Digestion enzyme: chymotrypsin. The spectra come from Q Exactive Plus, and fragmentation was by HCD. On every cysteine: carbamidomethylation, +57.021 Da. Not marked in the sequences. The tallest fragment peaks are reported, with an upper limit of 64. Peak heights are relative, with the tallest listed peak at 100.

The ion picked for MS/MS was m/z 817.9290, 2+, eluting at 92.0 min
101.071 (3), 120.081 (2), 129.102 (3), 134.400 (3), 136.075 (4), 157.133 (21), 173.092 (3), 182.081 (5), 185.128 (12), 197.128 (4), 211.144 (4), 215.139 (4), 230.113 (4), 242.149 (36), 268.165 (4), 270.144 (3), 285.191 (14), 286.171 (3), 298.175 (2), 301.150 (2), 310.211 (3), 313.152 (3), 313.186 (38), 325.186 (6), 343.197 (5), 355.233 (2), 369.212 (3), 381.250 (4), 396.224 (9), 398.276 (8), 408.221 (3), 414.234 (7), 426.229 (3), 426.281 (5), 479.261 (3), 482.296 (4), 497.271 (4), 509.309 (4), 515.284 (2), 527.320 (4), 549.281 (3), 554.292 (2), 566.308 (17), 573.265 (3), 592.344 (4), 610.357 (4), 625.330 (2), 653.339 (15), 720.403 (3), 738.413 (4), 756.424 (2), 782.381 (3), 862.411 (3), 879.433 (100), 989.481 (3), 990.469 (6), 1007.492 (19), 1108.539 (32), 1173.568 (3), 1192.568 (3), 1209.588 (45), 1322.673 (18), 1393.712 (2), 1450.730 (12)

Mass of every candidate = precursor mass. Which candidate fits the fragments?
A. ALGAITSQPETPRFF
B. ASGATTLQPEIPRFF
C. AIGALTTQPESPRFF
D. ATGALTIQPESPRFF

It's C: AIGALTTQPESPRFF.

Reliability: high, 99%
Interpreted peaks: imm Q = 101.071; imm F = 120.081; a2 = 157.133; b2 = 185.128; internal LT-H2O = 197.128; internal LT = 215.139; internal TQ = 230.113; b3 = 242.149; a4 = 285.191; y2 = 313.152; b4 = 313.186; internal GALT = 343.197; internal IGAL = 355.233; b6-H2O = 509.309; b6 = 527.320; y4-NH3 = 549.281; y4 = 566.308; b7-H2O = 610.357; y5 = 653.339; b8-H2O = 738.413; b8 = 756.424; y6 = 782.381; y7-NH3 = 862.411; y7 = 879.433; y8-H2O = 989.481; y8-NH3 = 990.469; y8 = 1007.492; y9 = 1108.539; y10-NH3 = 1192.568; y10 = 1209.588; y11 = 1322.673; y12 = 1393.712; y13 = 1450.730